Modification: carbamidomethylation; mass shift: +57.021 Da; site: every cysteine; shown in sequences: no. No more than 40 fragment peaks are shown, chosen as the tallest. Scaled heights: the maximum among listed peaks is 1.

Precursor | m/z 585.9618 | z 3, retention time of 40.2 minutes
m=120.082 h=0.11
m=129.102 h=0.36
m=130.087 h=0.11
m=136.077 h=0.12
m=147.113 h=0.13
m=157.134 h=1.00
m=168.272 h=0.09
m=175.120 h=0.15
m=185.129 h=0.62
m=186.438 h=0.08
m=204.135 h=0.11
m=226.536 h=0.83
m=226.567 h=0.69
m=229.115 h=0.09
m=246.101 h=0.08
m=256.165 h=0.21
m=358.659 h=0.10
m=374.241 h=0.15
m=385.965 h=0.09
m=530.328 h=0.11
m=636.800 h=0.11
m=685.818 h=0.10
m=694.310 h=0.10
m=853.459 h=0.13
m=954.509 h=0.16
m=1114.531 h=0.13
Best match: AIALDGTCTGEHGVGLGK
Chance of being right: 99%
PTMs: only the fixed ones | Elemental formula: C73H122N22O26S | Intensity explained: 58% | Cleavages seen: 11 of 17 | Neutral mass: 1754.864 Da | Residues whose order the peaks leave open: A1-I2, G6-T7, G10-H12, G13-V14, G15-L16
Labelled peaks: 129.102 y1-H2O; 130.087 y1-NH3; 147.113 y1; 157.134 a2; 185.129 b2; 204.135 y2; 256.165 b3; 374.241 y4; 530.328 y6; 636.800 y13(2+); 694.310 y14(2+); 853.459 y9; 954.509 y10; 1114.531 y11

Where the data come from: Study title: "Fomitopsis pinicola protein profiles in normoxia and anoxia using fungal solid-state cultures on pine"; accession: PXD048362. Sample origin: Fomitopsis pinicola. Proteolysis: trypsin. The instrument used was Orbitrap Exploris 480.